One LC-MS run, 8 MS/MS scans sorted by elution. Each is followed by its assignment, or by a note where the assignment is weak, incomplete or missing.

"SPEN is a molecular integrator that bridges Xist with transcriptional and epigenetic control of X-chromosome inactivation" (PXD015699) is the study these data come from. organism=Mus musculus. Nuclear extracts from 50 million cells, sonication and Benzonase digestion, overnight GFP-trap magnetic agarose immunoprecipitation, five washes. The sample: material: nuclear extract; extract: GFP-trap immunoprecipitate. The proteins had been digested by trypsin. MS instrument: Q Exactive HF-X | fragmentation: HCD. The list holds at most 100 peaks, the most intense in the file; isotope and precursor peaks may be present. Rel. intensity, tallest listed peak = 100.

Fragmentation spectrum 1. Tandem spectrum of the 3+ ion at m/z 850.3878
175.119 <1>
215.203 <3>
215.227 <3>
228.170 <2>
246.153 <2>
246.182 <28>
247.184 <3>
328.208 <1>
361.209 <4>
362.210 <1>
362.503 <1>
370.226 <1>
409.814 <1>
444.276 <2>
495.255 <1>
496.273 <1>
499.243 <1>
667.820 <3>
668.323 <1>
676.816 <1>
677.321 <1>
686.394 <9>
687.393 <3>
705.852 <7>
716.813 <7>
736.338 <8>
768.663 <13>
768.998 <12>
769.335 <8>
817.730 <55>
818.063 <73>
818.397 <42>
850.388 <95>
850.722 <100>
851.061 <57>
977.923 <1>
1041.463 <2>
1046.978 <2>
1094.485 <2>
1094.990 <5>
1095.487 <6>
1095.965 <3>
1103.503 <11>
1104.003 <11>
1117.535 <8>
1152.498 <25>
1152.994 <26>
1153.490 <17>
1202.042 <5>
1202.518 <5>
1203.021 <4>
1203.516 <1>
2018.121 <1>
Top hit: GRRGS(ph)QNSSEHRPPASSTSEDVK
Certainty: 50%
Close rivals: GRRGSQNS(ph)SEHRPPASSTSEDVK (20%); GRRGSQNSS(ph)EHRPPASSTSEDVK (15%); something else (15%)
The peaks do not settle the modification site.
Measured neutral mass: 2548.142 Da
Assigned peaks under the best match: 246.182 = y2+, 361.209 = y3+, 1117.535 = y11+, 705.852 = y13++, 370.226 = b3+, 716.813 = b12++, 1094.990 = b20++, 1152.498 = b21++, 1202.042 = b22++, 228.170 = y2-H2O+, 496.273 = b5-H3PO4+, 1041.463 = b10-H3PO4+, 667.820 = b12-H3PO4++, 977.923 = b18-H2O++, 1103.503 = b21-H3PO4++, 817.730 = precursor-H3PO4+++, 850.388 = precursor+++, 247.184 = y2+ isotope, 362.210 = y3+ isotope, 668.323 = b12-H3PO4++ isotope, 818.063 = precursor-H3PO4+++ isotope, 818.397 = precursor-H3PO4+++ 2nd isotope, 850.722 = precursor+++ isotope, 851.061 = precursor+++ 2nd isotope, 1095.487 = b20++ isotope, 1104.003 = b21-H3PO4++ isotope, 1152.994 = b21++ isotope, 1153.490 = b21++ 2nd isotope

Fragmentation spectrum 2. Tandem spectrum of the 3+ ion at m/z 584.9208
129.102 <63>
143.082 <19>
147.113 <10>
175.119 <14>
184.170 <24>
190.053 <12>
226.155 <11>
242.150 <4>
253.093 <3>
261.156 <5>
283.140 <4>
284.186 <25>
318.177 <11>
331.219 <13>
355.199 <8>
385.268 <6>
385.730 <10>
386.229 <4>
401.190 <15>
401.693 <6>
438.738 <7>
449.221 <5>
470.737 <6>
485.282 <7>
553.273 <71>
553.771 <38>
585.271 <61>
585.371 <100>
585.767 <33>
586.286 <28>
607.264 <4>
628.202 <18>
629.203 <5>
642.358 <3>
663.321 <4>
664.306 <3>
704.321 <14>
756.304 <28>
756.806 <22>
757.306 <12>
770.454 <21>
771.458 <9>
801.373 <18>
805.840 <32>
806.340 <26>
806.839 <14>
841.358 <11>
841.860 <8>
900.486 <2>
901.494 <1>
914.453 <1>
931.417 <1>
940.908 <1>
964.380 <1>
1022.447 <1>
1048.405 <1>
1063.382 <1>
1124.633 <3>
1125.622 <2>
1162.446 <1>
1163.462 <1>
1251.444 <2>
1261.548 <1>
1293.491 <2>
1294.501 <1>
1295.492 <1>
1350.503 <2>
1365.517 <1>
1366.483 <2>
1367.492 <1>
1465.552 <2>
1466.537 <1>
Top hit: AAVSCRPSTSE(-h2o)CNM(ox)GNK
Certainty: 10%
Close rivals: AAVS(-h2o)CRPSTSECNM(ox)GNK (10%); AAVSCRPS(-h2o)TSECNM(ox)GNK (10%); AAVSCRPSTS(-h2o)ECNM(ox)GNK (10%); something else (60%)
The peaks do not settle the modification site.
Measured neutral mass: 1751.741 Da
Assigned peaks under the best match: 147.113 = y1+, 261.156 = y2+, 318.177 = y3+, 756.304 = y14++, 805.840 = y15++, 841.358 = y16++, 143.082 = b2+, 242.150 = b3+, 129.102 = y1-H2O+, 756.806 = y14++ isotope, 757.306 = y14++ 2nd isotope, 806.340 = y15++ isotope, 806.839 = y15++ 2nd isotope, 841.860 = y16++ isotope

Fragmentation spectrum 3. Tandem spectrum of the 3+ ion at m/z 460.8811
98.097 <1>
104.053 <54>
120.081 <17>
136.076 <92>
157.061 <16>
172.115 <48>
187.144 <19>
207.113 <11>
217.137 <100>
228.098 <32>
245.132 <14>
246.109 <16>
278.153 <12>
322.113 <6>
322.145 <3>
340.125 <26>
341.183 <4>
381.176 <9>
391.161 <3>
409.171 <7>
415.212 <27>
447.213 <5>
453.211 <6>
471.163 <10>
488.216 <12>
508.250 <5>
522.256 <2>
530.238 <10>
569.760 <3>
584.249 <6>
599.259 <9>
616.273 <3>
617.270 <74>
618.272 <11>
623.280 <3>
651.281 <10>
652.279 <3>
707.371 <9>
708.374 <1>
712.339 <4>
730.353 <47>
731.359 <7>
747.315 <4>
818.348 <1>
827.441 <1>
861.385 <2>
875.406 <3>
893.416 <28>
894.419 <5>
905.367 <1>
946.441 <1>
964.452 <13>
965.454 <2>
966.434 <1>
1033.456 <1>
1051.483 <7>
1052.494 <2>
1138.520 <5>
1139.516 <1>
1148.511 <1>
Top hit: no reliable match
Measured neutral mass: 1379.621 Da

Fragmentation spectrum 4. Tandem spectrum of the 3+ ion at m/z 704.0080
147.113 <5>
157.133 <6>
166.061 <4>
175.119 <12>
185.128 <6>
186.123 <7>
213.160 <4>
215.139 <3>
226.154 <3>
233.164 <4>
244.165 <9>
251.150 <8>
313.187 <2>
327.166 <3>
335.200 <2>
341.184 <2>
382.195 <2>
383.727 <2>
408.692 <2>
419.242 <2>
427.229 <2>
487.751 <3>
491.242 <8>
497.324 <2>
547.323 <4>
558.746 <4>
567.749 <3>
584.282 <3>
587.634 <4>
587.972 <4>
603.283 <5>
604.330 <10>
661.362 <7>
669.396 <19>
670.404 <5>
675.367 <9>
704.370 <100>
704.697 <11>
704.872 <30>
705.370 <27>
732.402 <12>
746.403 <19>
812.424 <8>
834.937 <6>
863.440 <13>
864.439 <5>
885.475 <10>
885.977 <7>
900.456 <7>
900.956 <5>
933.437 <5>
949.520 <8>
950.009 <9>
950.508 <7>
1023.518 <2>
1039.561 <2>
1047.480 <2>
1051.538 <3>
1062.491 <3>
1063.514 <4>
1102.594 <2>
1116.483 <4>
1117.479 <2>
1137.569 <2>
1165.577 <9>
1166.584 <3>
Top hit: VRVS(ph)PQDANSLMANGTLTR
Certainty: 75%
Close rivals: something else (25%)
Measured neutral mass: 2109.002 Da
Assigned peaks: 175.119 = y1+, 547.323 = y5+, 661.362 = y6+, 732.402 = y7+, 863.440 = y8+, 933.437 = b8+, 1047.480 = b9+, 567.749 = b10++, 186.123 = y3-H2O++, 1116.483 = b10-H2O+, 558.746 = b10-H2O++, 864.439 = y8+ isotope, 1117.479 = b10-H2O+ isotope

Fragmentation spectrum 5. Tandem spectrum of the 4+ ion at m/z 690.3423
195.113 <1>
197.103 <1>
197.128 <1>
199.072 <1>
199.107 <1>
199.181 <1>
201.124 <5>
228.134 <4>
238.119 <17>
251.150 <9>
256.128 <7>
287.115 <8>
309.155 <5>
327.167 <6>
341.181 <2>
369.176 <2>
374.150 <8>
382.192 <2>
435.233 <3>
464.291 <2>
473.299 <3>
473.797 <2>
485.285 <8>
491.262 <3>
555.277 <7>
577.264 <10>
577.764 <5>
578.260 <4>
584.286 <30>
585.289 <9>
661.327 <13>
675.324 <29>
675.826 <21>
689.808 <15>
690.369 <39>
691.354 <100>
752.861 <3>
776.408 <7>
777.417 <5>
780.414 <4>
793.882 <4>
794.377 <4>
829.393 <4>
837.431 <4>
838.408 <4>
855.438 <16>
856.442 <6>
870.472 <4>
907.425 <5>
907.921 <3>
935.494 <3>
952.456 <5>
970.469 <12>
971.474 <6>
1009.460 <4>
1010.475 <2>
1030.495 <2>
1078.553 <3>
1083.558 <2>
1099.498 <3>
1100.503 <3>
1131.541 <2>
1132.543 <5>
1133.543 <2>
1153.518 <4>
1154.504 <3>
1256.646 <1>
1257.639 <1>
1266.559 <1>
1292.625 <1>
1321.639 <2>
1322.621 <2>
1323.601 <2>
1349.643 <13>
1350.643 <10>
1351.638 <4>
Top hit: LHMAQHYQSGPVPGTAIN(deam)GTLPLSHM
Certainty: 90%
Mass error: +1.2 ppm
Intensity explained: 51%
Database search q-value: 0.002
Protein match: SRY (sex determining region Y)-box 2 (Sox2, Q60I23)
Measured neutral mass: 2757.340 Da
Assigned peaks: 287.115 = y2+, 374.150 = y3+, 584.286 = y5+, 855.438 = y8+, 970.469 = y9+, 1083.558 = y10+, 251.150 = b2+, 382.192 = b3+, 1009.460 = b8+, 1153.518 = b10+, 577.264 = b10++, 1349.643 = b12+, 675.324 = b12++, 838.408 = b16++, 952.456 = b18++, 780.414 = y7-H2O+, 837.431 = y8-H2O+, 793.882 = b15-H2O++, 829.393 = b16-H2O++, 1321.639 = a12+, 197.128 = int(PV), 201.124 = int(LS), 238.119 = int(PGT-H2O), 256.128 = int(PGT), 327.167 = int(PGTA), 341.181 = int(SGPV), 435.233 = int(PLSH), 555.277 = int(PGTAIN(deam)), 577.764 = b10++ isotope, 585.289 = y5+ isotope, 675.826 = b12++ isotope, 856.442 = y8+ isotope, 971.474 = y9+ isotope, 1350.643 = b12+ isotope, 1351.638 = b12+ 2nd isotope

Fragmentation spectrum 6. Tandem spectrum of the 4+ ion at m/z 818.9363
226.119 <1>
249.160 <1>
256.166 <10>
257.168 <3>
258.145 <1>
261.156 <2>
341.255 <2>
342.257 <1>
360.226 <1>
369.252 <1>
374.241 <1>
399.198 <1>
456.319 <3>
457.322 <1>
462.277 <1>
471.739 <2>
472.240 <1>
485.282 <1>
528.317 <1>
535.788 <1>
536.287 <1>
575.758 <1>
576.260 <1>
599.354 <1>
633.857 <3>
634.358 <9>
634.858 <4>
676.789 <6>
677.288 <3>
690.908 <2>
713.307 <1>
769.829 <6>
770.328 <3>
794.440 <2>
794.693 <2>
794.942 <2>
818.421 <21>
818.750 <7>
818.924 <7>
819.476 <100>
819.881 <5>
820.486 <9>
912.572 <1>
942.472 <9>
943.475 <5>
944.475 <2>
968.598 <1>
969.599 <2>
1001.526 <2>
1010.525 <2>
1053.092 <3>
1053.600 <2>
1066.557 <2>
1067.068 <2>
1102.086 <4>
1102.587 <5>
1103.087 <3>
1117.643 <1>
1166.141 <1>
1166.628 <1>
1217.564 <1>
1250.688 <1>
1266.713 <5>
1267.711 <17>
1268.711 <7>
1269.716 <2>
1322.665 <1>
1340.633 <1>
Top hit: KSNS(ph)PKEFLAGAARPGLLTLAKPMDAPAVNK
Certainty: 65%
Close rivals: KS(ph)NSPKEFLAGAARPGLLTLAKPMDAPAVNK (15%); KSNSPKEFLAGAARPGLLT(ph)LAKPMDAPAVNK (5%); something else (15%)
The peaks do not settle the modification site.
Protein match: Protein Wiz (Wiz, O88286)
Measured neutral mass: 3271.716 Da
Assigned peaks under the best match: 261.156 = y2+, 360.226 = y3+, 528.317 = y5+, 599.354 = y6+, 942.472 = y9+, 471.739 = y9++, 535.788 = y10++, 1066.557 = b20++, 1102.086 = b21++, 1166.141 = b22++, 1267.711 = y25-NH3++, 399.198 = b4-H3PO4+, 1001.526 = b19-NH3++, 1053.092 = b21-H3PO4++, 794.440 = precursor-H3PO4++++, 258.145 = int(KE), 472.240 = y9++ isotope, 536.287 = y10++ isotope, 794.693 = precursor-H3PO4++++ isotope, 794.942 = precursor-H3PO4++++ 2nd isotope, 943.475 = y9+ isotope, 944.475 = y9+ 2nd isotope, 1053.600 = b21-H3PO4++ isotope, 1102.587 = b21++ isotope, 1103.087 = b21++ 2nd isotope

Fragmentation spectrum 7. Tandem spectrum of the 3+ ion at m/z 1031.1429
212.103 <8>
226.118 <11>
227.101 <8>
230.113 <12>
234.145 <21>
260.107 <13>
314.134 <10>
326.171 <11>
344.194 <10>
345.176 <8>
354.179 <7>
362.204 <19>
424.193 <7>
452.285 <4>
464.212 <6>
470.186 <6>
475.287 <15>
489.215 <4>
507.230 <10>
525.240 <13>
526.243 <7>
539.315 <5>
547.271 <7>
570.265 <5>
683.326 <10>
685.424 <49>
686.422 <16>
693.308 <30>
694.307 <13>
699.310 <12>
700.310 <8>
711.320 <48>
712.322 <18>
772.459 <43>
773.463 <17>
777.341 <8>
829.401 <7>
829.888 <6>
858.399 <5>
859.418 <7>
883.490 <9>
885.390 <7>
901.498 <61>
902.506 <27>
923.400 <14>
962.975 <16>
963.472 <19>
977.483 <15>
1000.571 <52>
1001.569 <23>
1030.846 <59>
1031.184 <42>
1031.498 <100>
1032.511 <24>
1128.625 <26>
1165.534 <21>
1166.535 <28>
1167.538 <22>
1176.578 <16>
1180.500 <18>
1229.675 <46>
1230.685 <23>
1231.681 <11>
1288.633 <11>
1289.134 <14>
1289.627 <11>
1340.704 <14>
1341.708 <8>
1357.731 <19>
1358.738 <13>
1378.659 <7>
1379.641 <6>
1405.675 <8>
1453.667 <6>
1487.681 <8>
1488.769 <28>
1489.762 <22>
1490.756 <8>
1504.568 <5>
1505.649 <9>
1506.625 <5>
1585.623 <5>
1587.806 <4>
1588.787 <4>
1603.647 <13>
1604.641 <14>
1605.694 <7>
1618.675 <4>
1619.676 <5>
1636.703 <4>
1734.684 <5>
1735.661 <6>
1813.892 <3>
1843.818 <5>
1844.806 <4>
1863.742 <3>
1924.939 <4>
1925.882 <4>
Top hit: GHTQTWPDTSS(ph)PEVMQTQVESPLLQSK
Certainty: 65%
Close rivals: GHTQTWPDTS(ph)SPEVMQTQVESPLLQSK (20%); GHTQTWPDT(ph)SSPEVMQTQVESPLLQSK (10%)
The peaks do not settle the modification site.
Protein match: Serine/arginine repetitive matrix protein 2 (Srrm2, Q8BTI8)
Measured neutral mass: 3090.407 Da
Assigned peaks under the best match: 234.145 = y2+, 362.204 = y3+, 475.287 = y4+, 685.424 = y6+, 772.459 = y7+, 901.498 = y8+, 1000.571 = y9+, 1128.625 = y10+, 1229.675 = y11+, 1357.731 = y12+, 1488.769 = y13+, 424.193 = b4+, 525.240 = b5+, 711.320 = b6+, 923.400 = b8+, 1504.568 = b13+, 1603.647 = b14+, 1734.684 = b15+, 344.194 = y3-H2O+, 345.176 = y3-NH3+, 883.490 = y8-H2O+, 1340.704 = y12-NH3+, 507.230 = b5-H2O+, 693.308 = b6-H2O+, 1180.500 = b11-H3PO4+, 1585.623 = b14-H2O+, 1636.703 = b15-H3PO4+, 683.326 = a6+, 212.103 = int(TQ-H2O), 227.101 = int(PE), 230.113 = int(TQ), 260.107 = int(MQ), 314.134 = int(PDT), 326.171 = int(PEV), 452.285 = int(PLLQ), 489.215 = int(MQTQ), 539.315 = int(PLLQS), 526.243 = b5+ isotope, 686.422 = y6+ isotope, 694.307 = b6-H2O+ isotope, 712.322 = b6+ isotope, 773.463 = y7+ isotope, 902.506 = y8+ isotope, 1001.569 = y9+ isotope, 1230.685 = y11+ isotope, 1231.681 = y11+ 2nd isotope, 1341.708 = y12-NH3+ isotope, 1358.738 = y12+ isotope, 1489.762 = y13+ isotope, 1490.756 = y13+ 2nd isotope, 1604.641 = b14+ isotope

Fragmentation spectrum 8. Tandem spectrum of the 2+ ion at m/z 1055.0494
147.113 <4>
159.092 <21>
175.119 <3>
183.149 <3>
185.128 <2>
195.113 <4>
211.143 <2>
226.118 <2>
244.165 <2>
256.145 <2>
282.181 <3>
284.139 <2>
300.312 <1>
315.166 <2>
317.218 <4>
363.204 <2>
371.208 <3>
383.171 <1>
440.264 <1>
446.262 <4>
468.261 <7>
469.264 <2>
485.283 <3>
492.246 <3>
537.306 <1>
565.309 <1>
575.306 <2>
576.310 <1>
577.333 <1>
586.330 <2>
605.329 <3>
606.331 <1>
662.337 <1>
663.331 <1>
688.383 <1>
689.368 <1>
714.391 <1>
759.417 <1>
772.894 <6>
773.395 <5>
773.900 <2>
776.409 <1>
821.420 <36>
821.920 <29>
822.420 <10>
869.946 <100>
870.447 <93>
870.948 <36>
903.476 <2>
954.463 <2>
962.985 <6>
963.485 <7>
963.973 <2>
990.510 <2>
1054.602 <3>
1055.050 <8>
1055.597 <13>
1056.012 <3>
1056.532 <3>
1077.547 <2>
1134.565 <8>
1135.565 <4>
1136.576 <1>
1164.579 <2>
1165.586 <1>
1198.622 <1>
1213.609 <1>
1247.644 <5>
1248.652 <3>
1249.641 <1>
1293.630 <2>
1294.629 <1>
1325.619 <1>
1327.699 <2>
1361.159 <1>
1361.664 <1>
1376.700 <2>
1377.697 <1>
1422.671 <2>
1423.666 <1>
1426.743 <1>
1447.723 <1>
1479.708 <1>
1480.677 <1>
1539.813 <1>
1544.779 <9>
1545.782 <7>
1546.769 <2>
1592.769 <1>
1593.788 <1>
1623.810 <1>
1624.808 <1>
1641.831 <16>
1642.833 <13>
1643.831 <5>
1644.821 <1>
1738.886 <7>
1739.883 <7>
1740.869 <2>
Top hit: IAWPPPAELGSSGSALEEGIK
Certainty: 75%
Close rivals: something else (25%)
Measured neutral mass: 2108.084 Da
Assigned peaks: 147.113 = y1+, 317.218 = y3+, 446.262 = y4+, 575.306 = y5+, 688.383 = y6+, 759.417 = y7+, 903.476 = y9+, 990.510 = y10+, 1077.547 = y11+, 1134.565 = y12+, 1247.644 = y13+, 1376.700 = y14+, 1447.723 = y15+, 1544.779 = y16+, 772.894 = y16++, 1641.831 = y17+, 821.420 = y17++, 1738.886 = y18+, 869.946 = y18++, 962.985 = y19++, 185.128 = b2+, 371.208 = b3+, 468.261 = b4+, 565.309 = b5+, 1623.810 = y17-H2O+, 440.264 = a4+, 1055.050 = precursor++, 195.113 = int(PP), 256.145 = int(WP-CO), 284.139 = int(WP), 363.204 = int(PPPA), 492.246 = int(PPPAE), 605.329 = int(PPPAEL), 159.092 = immonium W, 469.264 = b4+ isotope, 576.310 = y5+ isotope, 606.331 = int(PPPAEL) isotope, 773.395 = y16++ isotope, 773.900 = y16++ 2nd isotope, 821.920 = y17++ isotope, 822.420 = y17++ 2nd isotope, 870.447 = y18++ isotope, 870.948 = y18++ 2nd isotope, 963.485 = y19++ isotope, 1135.565 = y12+ isotope, 1136.576 = y12+ 2nd isotope, 1248.652 = y13+ isotope, 1377.697 = y14+ isotope, 1545.782 = y16+ isotope, 1624.808 = y17-H2O+ isotope, 1642.833 = y17+ isotope, 1643.831 = y17+ 2nd isotope, 1644.821 = y17+ 3rd isotope, 1739.883 = y18+ isotope